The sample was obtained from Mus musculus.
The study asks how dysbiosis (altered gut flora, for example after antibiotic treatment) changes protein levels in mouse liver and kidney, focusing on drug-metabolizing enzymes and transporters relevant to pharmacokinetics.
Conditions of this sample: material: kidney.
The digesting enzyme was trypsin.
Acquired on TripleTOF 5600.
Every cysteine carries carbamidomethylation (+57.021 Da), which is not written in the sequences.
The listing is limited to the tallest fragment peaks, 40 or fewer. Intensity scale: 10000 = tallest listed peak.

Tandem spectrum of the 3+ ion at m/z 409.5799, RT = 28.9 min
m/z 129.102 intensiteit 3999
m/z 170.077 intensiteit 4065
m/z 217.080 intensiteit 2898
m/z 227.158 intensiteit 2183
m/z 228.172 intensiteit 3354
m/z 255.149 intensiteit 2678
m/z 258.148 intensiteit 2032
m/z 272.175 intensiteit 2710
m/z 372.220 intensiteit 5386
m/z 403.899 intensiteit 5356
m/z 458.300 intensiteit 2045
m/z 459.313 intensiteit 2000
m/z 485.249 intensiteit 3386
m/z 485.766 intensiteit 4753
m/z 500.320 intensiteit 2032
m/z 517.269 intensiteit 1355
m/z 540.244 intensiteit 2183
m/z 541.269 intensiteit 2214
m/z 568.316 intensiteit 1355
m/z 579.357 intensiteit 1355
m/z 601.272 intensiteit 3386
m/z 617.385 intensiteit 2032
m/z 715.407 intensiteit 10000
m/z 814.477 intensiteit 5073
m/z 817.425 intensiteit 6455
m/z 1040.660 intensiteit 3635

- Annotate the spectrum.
  372.220: y3+ +PQK
500.320: y4+ +K
715.407: y6+ +TN
814.477: y7+ +V
1040.660: y9+ +LI
129.102: y1-H2O+
258.148: y2-NH3+
272.175: a2+
403.899: parent-NH3+++

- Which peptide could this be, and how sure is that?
  WLIVTNKPQK [99%]

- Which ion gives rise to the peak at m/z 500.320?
  The ion y4+ gives the peak at m/z 500.320; it corresponds to the last 4 residues (KPQK), charge 1+.

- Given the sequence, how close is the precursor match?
  Using the theoretical m/z of 409.5800, one obtains an error of -0.3 ppm.

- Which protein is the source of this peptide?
  Solute carrier family 22 member 27 (Slc22a27, Q76M72), residues 285 to 294; the same sequence is also encoded elsewhere (other genes: 3).